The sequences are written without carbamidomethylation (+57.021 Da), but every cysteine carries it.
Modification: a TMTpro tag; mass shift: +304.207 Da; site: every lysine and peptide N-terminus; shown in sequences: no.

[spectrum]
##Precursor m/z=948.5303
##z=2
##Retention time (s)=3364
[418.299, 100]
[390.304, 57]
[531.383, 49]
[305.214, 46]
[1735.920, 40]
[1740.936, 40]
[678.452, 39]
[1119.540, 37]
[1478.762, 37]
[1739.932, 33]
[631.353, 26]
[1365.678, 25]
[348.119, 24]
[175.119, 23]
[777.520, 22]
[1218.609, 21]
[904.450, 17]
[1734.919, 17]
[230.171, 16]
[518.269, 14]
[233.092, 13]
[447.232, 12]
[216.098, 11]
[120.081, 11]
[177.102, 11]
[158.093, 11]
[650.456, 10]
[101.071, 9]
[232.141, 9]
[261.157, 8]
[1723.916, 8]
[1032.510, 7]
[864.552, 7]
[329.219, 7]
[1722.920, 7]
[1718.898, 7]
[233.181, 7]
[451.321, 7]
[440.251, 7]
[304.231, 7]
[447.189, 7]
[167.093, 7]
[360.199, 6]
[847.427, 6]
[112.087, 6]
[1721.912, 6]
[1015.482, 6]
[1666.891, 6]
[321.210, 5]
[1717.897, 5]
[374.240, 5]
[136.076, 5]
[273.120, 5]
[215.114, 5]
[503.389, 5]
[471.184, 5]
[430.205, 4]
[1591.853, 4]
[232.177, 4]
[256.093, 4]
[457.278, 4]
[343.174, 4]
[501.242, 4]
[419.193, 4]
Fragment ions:
175.119,y(1)
232.141,y(2)
360.199,y(3)
447.232,y(4)
518.269,y(5)
631.353,y(6)
847.427,y(8)
904.450,y(9)
1032.510,y(10)
1119.540,y(11)
1218.609,y(12)
1365.678,y(13)
1478.762,y(14)
418.299,b(1)
531.383,b(2)
678.452,b(3)
777.520,b(4)
864.552,b(5)
158.093,y(1)-NH3
215.114,y(2)-NH3
343.174,y(3)-NH3
430.205,y(4)-NH3
501.242,y(5)-NH3
1015.482,y(10)-NH3
390.304,a(1)
503.389,a(2)
650.456,a(3)
216.098,internal SQ
273.120,internal SQG
101.071,immonium Q
112.087,immonium R-NH3
120.081,immonium F
305.214,whole tag
First choice: ILFVSQGSEIASQGR
Chance of being right: 0.99
Modified residues: only the fixed ones
Calculated mass: 1895.0437 Da
Precursor mass error: +1.2 ppm
Protein: Ufm1-specific protease 2 (UFSP2, Q9NUQ7)
Observed mass: 1895.046 Da
Stretches of unproven order: S8-E9

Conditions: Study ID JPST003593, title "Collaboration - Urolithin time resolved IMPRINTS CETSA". The sample under study is from Homo sapiens. Sample conditions: strain: HEK293; material: cells; fraction: 18. Enzyme: trypsin. For these measurements the instrument was Q Exactive and fragmentation was done by HCD.